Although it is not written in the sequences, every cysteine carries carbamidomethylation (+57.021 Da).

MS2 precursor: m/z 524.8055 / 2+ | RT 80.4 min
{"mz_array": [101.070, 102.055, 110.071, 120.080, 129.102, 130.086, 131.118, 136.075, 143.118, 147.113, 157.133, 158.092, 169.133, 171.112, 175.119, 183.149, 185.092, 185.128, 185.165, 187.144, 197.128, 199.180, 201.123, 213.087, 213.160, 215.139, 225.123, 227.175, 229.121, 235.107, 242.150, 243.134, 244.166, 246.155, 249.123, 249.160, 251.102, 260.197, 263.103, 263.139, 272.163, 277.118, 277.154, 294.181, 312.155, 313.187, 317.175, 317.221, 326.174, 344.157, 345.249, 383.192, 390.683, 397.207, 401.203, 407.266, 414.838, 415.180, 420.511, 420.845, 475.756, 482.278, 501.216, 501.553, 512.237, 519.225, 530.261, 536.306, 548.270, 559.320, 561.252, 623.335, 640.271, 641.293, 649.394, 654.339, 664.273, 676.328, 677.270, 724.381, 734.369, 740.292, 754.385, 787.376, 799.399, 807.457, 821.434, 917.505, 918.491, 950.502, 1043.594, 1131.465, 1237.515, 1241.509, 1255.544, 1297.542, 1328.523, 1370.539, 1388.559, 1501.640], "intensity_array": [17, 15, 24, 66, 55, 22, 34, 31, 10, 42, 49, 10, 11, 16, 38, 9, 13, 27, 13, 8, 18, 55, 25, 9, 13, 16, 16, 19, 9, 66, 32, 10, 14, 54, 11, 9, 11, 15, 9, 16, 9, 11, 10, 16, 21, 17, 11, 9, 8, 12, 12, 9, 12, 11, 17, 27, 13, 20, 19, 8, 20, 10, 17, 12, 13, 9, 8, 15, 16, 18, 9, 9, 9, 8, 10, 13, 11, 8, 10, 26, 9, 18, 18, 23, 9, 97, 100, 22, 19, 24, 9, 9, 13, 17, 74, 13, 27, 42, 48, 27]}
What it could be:
#1 LQSALEFLK (confidence 0.99)
Modified residues: none
Error: +0.0 ppm
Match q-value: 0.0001
From protein: BRO1 domain-containing protein (g.34376, A0A1B6EQG9)
Order taken from the database: L1-Q2, S3-A4
Peaks accounted for: 101.070 Imm-Q, 102.055 Imm-E, 120.080 Imm-F, 129.102 y(1)-H2O, 130.086 y(1)-NH3, 147.113 y(1), 225.123 b(2)-NH3, 242.150 b(2), 260.197 y(2), 312.155 b(3)-NH3, 383.192 b(4)-NH3, 407.266 y(3), 536.306 y(4), 649.394 y(5), 807.457 y(7), 917.505 y(8)-H2O, 918.491 y(8)-NH3

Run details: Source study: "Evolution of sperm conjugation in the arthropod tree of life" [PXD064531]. Proteins were cut into peptides with trypsin. The mass spectrometer was Orbitrap Fusion Lumos.